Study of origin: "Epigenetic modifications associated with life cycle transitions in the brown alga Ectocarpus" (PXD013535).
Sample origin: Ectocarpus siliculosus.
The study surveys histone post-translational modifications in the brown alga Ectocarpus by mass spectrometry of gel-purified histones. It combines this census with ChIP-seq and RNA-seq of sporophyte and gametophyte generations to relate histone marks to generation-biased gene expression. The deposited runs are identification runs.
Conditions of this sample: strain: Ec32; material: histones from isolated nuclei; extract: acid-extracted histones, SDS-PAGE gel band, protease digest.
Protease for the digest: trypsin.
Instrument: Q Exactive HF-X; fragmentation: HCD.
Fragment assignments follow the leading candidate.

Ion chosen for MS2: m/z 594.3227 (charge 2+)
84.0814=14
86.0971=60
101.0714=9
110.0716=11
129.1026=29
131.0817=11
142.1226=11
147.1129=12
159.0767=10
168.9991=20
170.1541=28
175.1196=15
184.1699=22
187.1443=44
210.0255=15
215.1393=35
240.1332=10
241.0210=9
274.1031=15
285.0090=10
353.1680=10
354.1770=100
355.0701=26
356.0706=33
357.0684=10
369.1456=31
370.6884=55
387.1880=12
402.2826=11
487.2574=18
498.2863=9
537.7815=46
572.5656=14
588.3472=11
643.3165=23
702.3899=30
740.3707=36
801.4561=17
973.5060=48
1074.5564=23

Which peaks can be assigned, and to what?
ion	m/z
y1+ +K	147.1129
y3+ +RV	402.2826
y5+ +AD	588.3472
y6+ +N	702.3899
y7+ +V	801.4561
y9+ +GD	973.5060
y9++	487.2574
y10+ +T	1074.5564
y10++	537.7815
b2+ +IT	215.1393
b4+ +GD	387.1880
y1-H2O+	129.1026
a2+	187.1443
int. TGD	274.1031
imm(K-NH3)	84.0814
imm(L/I)	86.0971

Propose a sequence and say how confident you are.
ITGDVNADRVK
ID confidence: 99%

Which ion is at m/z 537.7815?
m/z 537.7815: y10++, the last 10 residues (TGDVNADRVK), charge 2+.

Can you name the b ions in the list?
b2 and b4.